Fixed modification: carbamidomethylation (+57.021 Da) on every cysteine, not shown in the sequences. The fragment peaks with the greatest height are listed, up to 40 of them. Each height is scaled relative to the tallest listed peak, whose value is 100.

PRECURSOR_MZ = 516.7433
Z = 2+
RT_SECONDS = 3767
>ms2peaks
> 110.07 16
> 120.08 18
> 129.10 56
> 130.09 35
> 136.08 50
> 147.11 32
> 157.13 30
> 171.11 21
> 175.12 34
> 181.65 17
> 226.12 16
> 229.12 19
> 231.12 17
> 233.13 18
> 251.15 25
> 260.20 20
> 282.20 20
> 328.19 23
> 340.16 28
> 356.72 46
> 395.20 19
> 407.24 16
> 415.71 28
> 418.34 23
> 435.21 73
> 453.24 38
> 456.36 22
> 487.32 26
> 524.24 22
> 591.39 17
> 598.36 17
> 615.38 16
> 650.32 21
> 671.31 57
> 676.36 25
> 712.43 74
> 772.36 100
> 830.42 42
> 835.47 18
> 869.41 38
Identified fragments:
ion	m/z
y1	175.12
y3	395.20
y4	524.24
y5	671.31
y6	772.36
y7	869.41
y7(2+)	435.21
a2	233.13
immonium F	120.08
immonium Y	136.08
Candidate: YPTFEGYR 99%
Elemental formula: C49H65N11O14
Precursor mass error: +0.8 ppm
Intensity explained: 35%
Bonds covered: 6 of 7
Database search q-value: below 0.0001
Source protein: Mycolipanoate synthase (msl3, A0A089QRB9)
Probable co-eluting peptide: LKHLVDEPQNLIK (3+, m/z 516.30): y1 147.11, y2 260.20, y4 487.32, b5 591.39, y5 615.38, y6 712.43, b7 835.47

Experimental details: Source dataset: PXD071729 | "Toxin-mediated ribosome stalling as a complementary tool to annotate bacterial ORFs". organism=Mycobacterium tuberculosis H37Rv. Cleavage enzyme: trypsin. Analysis was carried out on Orbitrap Eclipse.